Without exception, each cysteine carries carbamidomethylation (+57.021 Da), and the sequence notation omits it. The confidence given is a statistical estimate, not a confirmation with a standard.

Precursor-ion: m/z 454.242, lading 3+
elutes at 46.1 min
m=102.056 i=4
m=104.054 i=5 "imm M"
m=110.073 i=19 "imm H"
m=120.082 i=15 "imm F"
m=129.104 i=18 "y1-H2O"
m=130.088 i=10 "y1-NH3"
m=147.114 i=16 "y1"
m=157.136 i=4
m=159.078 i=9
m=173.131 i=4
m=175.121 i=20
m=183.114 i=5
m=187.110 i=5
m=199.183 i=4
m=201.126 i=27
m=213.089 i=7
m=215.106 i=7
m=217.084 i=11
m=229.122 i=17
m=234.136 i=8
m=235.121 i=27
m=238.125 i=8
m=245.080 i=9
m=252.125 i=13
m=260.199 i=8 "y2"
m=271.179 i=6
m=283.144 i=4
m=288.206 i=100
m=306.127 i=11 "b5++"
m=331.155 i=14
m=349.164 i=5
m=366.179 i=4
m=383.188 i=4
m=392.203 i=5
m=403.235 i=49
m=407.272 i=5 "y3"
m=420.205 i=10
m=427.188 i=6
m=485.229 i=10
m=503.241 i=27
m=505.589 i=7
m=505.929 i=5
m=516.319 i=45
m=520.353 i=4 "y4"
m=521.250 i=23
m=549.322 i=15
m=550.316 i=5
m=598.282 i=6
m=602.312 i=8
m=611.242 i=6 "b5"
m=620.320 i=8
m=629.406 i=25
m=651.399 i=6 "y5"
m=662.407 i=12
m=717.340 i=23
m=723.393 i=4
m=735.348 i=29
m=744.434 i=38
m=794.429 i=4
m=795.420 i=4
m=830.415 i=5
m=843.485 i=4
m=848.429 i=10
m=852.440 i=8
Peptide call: DKDHDVMLFLK 90%
Modifications: none
Monoisotopic mass: 1359.6857 Da
Bond coverage: 6 of 10
Protein: Ubiquitin carboxyl-terminal hydrolase 7 (USP7, Q93009)
Residues: 680-690
Cleavage: one end was not made by the enzyme
Order not shown by the fragments: D1-D5

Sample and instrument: Organism(s): Homo sapiens. Sample conditions: strain: HK-2; material: cells; treatment: sodium oxalate. Protease used: trypsin. The peptide ions were fragmented by HCD; the mass spectrometer was Q Exactive.